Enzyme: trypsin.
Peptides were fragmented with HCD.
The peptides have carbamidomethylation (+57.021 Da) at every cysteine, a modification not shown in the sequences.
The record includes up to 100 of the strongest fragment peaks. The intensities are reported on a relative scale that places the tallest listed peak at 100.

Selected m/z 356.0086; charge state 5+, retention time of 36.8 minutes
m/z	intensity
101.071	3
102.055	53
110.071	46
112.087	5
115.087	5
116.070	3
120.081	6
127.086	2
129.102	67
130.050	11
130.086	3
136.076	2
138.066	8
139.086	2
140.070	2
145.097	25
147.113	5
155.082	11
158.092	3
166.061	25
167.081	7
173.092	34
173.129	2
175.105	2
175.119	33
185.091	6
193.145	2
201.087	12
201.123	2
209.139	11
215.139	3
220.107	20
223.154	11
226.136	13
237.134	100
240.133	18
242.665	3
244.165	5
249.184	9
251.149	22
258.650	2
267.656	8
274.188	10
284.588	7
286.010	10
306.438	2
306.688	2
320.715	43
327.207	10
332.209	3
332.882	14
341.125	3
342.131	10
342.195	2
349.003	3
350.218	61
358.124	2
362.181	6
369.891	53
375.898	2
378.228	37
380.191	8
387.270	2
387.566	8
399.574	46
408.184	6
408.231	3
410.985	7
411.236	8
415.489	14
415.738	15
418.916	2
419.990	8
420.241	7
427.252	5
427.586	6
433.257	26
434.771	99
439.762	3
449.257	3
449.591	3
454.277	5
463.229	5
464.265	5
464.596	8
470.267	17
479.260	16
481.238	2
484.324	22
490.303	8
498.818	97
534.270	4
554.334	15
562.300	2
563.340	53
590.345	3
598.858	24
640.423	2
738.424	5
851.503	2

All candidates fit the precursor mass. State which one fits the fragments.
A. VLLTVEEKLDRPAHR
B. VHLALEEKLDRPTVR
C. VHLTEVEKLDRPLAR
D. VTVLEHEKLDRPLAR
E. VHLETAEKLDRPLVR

E = VHLETAEKLDRPLVR.

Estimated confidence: very high, 99%
Fragment annotation:
ion	m/z
imm. E	102.055
imm. H	110.071
imm. R-NH3	112.087
internal TA-CO	145.097
internal TA-H2O	155.082
y1-NH3	158.092
internal TA	173.092
y1	175.119
internal AE	201.087
a2	209.139
internal HL-CO	223.154
b2	237.134
b4 2+	240.133
y4 2+	242.665
internal HL	251.149
y2	274.188
y5 2+	320.715
b3-H2O	332.209
y8 3+	332.882
b3	350.218
internal HLE-H2O	362.181
y9 3+	375.898
y6 2+	378.228
internal HLE	380.191
y3	387.270
y10 3+	399.574
y11 3+	433.257
y7 2+	434.771
b4	479.260
internal HLET	481.238
y4	484.324
y8-NH3 2+	490.303
y8 2+	498.818
y9-H2O 2+	554.334
b5-H2O	562.300
y9 2+	563.340
y10-NH3 2+	590.345
y10 2+	598.858
y5	640.423
y6-NH3	738.424
y7-NH3	851.503